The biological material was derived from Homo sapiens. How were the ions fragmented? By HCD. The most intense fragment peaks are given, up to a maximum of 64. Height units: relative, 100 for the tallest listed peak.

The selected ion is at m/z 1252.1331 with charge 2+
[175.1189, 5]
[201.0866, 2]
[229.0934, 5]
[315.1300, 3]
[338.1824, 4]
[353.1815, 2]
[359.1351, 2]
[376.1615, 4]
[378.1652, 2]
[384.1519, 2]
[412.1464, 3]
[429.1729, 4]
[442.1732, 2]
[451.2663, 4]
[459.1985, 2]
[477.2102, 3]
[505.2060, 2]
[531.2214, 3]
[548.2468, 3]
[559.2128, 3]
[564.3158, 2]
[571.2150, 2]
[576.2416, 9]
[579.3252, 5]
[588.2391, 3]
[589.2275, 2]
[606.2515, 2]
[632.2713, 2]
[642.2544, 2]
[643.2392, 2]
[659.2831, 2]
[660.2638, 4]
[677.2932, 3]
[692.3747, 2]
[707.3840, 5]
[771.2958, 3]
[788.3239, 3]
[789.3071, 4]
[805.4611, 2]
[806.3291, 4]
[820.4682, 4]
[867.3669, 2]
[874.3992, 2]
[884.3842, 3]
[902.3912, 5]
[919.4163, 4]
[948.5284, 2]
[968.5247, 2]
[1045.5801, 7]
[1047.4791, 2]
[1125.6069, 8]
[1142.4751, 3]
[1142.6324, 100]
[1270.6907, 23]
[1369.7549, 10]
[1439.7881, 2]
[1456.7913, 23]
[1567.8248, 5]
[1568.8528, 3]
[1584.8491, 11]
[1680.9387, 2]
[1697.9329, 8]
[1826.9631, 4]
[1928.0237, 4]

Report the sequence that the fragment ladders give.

A precursor at m/z 1252.1331 with charge 2+ means a neutral mass of 2502.252 Da.

y ions in order from the C-terminus, measured from water plus a proton (19.018):
y1 175.1189: +156.1011 = R
y2 338.1824: +163.0635 = Y
y3 451.2663: +113.0839 = L/I
y4 579.3252: +128.0589 = Q
y5 707.3840: +128.0588 = Q
y6 820.4682: +113.0842 = L/I
y7 948.5284: +128.0602 = Q
y8 1045.5801: +97.0517 = P
y9 1142.6324: +97.0523 = P
y10 1270.6907: +128.0583 = Q
y11 1369.7549: +99.0642 = V
y12 1456.7913: +87.0364 = S
y13 1584.8491: +128.0578 = Q
y14 1697.9329: +113.0838 = L/I
y15 1826.9631: +129.0302 = E
y16 1928.0237: +101.0606 = T
Mass difference, last y ion to MH+: 575.24 = an unread stretch

Reading the b ions from the N-terminus, with a proton (1.007) as the start:
b2 201.0866: +200.0793 = possibly A + E
b3 315.1300: +114.0434 = N
b4 429.1729: +114.0429 = N
b5 576.2416: +147.0687 = F
b6 677.2932: +101.0516 = T
b7 806.3291: +129.0359 = E
b8 919.4163: +113.0872 = L/I
b9 1047.4791: +128.0628 = Q

Reading, N- to C-terminus: (200.0793 Da)NNFTELQSVQPPQLQQLYR (unresolved stretches are given as masses). Any L could be I.

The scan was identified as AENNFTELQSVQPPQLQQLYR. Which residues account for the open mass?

200.0793 Da is AE, whose residues add up to 200.080.
Peptide mass: 2502.250 Da (calculated).

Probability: 0.99
Marked peaks: {"y1": 175.12, "b2": 201.09, "int NN": 229.09, "b3": 315.13, "y2": 338.18, "int NNF": 376.16, "int FTE": 378.17, "b4-NH3": 412.15, "b4": 429.17, "y3": 451.27, "int NNFT": 477.21, "int ENNF": 505.21, "a5": 548.25, "b5-NH3": 559.21, "int PPQLQ": 564.32, "b5": 576.24, "y4": 579.33, "b6-H2O": 659.28, "b6-NH3": 660.26, "b6": 677.29, "int PPQLQQ": 692.37, "y5": 707.38, "b7-H2O": 788.32, "b7-NH3": 789.31, "b7": 806.33, "y6": 820.47, "b8-NH3": 902.39, "b8": 919.42, "y7": 948.53, "y8": 1045.58, "b9": 1047.48, "y9-NH3": 1125.61, "y9": 1142.63, "y10": 1270.69, "y11": 1369.75, "y12": 1456.79, "y13-NH3": 1567.82, "y13": 1584.85, "y14": 1697.93, "y15": 1826.96, "y16": 1928.02}